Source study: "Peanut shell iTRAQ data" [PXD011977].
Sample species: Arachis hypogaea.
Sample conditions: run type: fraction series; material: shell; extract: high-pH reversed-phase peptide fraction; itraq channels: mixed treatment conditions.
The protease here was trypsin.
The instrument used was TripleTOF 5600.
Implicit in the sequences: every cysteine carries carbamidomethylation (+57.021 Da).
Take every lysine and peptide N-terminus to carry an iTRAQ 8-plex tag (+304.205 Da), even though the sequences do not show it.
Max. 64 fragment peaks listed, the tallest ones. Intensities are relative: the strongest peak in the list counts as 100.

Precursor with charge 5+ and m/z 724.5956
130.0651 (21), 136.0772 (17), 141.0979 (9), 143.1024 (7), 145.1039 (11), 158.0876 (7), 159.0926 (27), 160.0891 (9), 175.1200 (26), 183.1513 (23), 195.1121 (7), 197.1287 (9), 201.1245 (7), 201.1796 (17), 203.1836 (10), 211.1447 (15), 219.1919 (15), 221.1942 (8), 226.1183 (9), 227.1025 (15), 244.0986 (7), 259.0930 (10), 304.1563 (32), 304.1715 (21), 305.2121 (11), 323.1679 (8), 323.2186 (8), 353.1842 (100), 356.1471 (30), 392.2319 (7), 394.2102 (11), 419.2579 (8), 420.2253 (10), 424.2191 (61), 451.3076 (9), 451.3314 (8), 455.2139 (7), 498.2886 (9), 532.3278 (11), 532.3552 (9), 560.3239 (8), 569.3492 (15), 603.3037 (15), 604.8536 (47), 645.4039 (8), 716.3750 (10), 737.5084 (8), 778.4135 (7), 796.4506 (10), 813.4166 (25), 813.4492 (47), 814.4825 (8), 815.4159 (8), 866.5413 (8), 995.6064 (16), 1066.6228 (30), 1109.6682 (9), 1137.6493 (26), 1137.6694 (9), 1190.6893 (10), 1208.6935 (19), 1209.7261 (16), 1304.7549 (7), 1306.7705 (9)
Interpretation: KEEAAAPPPPQAPEEVSIWGIPLLADER (prob. 0.90)
Chemical formula: C150[13C]14H260N40[15N]2O49
Monoisotopic mass: 3617.9555 Da
Error: -3.8 ppm
Bond coverage: 11 of 27
Protein's organism: Arachis hypogaea
Explained peaks:
* 159.0926 = imm. W
* 175.1200 = y1
* 304.1563 = y2
* 305.2121 = tag ion
* 323.1679 = PPQ internal
* 455.2139 = PEEV internal
* 560.3239 = b5-H2O 2+
* 569.3492 = b5 2+
* 603.3037 = y5
* 604.8536 = b6 2+
* 716.3750 = y6
* 737.5084 = b1
* 813.4492 = y7
* 866.5413 = b2
* 995.6064 = b3
* 1066.6228 = b4
* 1109.6682 = a5
* 1137.6694 = b5
* 1190.6893 = b6-H2O
* 1208.6935 = b6